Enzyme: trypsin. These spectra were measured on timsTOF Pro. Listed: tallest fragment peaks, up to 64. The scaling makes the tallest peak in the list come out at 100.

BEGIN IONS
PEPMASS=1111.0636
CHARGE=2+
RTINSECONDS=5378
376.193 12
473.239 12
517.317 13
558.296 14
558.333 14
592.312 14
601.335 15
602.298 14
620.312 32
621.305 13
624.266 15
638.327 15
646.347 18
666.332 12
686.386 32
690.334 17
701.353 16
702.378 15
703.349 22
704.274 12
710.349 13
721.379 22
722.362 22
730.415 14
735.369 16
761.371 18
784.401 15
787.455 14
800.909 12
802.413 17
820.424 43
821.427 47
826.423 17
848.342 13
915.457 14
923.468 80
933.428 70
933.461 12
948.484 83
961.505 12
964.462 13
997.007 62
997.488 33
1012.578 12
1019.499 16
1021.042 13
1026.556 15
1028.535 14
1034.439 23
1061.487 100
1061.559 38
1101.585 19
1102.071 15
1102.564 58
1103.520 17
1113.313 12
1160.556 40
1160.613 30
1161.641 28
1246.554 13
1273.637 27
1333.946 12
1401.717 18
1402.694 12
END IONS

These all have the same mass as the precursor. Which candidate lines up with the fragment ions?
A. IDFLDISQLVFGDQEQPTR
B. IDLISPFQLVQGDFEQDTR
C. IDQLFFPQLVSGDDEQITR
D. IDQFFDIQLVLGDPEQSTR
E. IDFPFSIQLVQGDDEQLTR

E fits best. How many b and y ions match? 3 for A, 1 for B, 5 for C, 2 for D and 17 for E.

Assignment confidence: confident, 99%
Ion assignments: 376.193 (b3); 473.239 (b4); 517.317 (y4); 592.312 (a5); 602.298 (b5-H2O); 620.312 (b5); 646.347 (y5); 686.386 (internal-PFSIQL); 701.353 (y12^2); 761.371 (y6); 802.413 (b7-H2O); 820.424 (b7); 923.468 (y16^2); 933.428 (y8); 948.484 (b8); 997.007 (y17^2); 1061.487 (y9); 1061.559 (b9); 1102.071 (p-H2O^2); 1102.564 (p-NH3^2); 1160.556 (y10); 1273.637 (y11); 1401.717 (y12)